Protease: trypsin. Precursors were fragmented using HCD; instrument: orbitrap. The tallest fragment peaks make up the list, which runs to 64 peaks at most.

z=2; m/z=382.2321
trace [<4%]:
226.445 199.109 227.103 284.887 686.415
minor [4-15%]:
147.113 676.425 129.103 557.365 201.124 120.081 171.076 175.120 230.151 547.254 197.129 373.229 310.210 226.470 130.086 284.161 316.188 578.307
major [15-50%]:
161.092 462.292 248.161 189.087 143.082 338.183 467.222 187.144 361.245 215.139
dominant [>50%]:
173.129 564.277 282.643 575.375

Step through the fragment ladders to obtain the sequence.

At charge 2+, a precursor m/z of 382.2321 gives a neutral mass of 762.450 Da.

Take water plus a proton (19.018) as the start and read the y series from the C-terminus:
y1 147.113: +128.095 = K
y2 248.161: +101.048 = T
y3 361.245: +113.084 = L/I
y4 462.292: +101.047 = T
y5 575.375: +113.083 = L/I
y6 676.425: +101.050 = T
Going from the last y ion to the whole peptide (MH+): 87.03 = S

It matches STLTLTK, which is 762.449 Da by calculation. The mass differences alone cannot distinguish L from I.

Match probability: 0.99
Assignments: 147.113 is y1, 248.161 is y2, 361.245 is y3, 462.292 is y4, 575.375 is y5, 676.425 is y6, 189.087 is b2, 129.103 is y1-H2O, 130.086 is y1-NH3, 230.151 is y2-H2O, 557.365 is y5-H2O, 171.076 is b2-H2O, 284.161 is b3-H2O, 161.092 is a2, 373.229 is parent-H2O^2+, 316.188 is TLT internal